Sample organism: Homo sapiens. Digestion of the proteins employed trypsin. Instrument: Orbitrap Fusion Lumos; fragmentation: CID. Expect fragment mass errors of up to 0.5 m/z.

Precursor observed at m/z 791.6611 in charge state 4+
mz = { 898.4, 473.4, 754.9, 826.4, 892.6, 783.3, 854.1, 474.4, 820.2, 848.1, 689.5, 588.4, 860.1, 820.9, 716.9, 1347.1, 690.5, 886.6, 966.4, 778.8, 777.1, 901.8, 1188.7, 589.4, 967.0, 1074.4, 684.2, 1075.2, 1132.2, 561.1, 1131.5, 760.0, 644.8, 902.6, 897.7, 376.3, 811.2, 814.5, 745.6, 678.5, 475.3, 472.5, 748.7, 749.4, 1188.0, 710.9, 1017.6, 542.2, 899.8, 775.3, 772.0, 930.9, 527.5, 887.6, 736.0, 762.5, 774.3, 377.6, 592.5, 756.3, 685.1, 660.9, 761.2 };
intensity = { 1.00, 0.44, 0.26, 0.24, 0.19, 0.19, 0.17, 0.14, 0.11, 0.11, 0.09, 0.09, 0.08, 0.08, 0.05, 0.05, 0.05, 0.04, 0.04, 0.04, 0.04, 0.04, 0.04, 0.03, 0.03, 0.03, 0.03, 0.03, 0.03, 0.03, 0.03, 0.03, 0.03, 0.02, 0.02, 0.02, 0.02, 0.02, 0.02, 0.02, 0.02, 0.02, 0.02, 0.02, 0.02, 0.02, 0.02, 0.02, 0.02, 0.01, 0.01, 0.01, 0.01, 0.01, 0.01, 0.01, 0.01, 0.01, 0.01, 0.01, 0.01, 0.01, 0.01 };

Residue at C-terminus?
K (lysine).

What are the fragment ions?
473.4 → y2
892.6 → b12-H2O²⁺
783.3 → y12-H2O²⁺ or y12-NH3²⁺
474.4 → y2 M+1
820.2 → b11²⁺
689.5 → y4
588.4 → y3
860.1 → y21³⁺
690.5 → y4 M+1
886.6 → y6-NH3
966.4 → b13²⁺
901.8 → b12²⁺
589.4 → y3 M+1
1074.4 → b15²⁺
561.1 → b6²⁺
376.3 → y1
887.6 → y6-NH3 M+1

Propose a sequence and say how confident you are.
1) [TMT6plex]-K[TMT6plex]PLHADMDTNGYETDNLTTDPK[TMT6plex] (99%)

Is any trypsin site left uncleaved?
None were missed.

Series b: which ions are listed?
b6, b11, b12, b13 and b15.

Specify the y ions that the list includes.
y1, y2, y3, y4 and y21.